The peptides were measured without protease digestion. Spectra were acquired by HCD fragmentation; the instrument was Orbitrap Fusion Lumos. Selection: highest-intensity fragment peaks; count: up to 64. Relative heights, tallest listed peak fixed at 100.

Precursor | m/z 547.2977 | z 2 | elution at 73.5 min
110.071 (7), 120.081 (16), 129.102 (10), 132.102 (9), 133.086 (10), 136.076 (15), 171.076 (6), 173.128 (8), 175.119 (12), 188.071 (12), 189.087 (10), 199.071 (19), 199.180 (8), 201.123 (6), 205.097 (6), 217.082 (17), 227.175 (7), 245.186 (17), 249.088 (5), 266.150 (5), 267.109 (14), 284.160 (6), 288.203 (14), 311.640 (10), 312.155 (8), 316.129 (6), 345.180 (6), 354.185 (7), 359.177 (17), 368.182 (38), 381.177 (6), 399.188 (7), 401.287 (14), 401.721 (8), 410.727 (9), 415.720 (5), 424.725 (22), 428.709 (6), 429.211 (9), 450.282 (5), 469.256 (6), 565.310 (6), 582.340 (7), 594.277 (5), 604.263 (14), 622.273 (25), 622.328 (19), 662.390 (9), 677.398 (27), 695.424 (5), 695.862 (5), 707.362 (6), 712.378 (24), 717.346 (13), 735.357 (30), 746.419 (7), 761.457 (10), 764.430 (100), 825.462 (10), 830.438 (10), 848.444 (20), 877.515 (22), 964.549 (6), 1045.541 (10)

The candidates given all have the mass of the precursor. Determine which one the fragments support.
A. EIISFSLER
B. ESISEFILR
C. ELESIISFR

B fits best. Matched b and y ions by option: 2 for A, 8 for B and 2 for C.

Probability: 99%
Fragment assignments: 120.081 immonium F; 175.119 y1; 189.087 a2; 199.071 b2-H2O; 217.082 b2; 288.203 y2; 312.155 b3-H2O; 399.188 b4-H2O; 401.287 y3; 677.398 y5; 746.419 y6-H2O; 764.430 y6; 877.515 y7; 964.549 y8